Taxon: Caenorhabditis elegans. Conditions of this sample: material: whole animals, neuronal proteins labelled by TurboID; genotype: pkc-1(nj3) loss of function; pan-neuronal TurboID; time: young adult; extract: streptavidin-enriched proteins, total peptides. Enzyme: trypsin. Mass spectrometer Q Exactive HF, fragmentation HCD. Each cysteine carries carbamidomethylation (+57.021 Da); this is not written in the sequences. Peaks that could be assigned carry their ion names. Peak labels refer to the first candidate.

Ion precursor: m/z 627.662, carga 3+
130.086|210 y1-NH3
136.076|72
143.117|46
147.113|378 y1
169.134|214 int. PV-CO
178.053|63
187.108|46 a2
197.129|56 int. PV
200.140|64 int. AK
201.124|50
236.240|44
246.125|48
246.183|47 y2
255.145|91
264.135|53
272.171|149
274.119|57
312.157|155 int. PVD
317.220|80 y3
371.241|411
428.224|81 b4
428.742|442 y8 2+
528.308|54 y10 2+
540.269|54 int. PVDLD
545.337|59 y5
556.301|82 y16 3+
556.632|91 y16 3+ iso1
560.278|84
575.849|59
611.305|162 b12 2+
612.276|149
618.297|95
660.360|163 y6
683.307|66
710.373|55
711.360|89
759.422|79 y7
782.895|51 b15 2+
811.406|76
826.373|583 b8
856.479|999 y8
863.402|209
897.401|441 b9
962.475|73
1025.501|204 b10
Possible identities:
#1 VDGRPGEN(+0.98)AKPVDLDAVK - 98%
Mods: deamidation on N8
Chemical formula: C80H133N23O29
Theoretical neutral mass: 1879.9640 Da
Explained intensity: 70%
Backbone bonds with an ion: 11 of 17
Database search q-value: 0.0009
Protein match: Pyruvate carboxylase 1 (pyc-1, O17732)
Location: 970-987
Protein's organism: Caenorhabditis elegans
Neutral mass: 1879.964 Da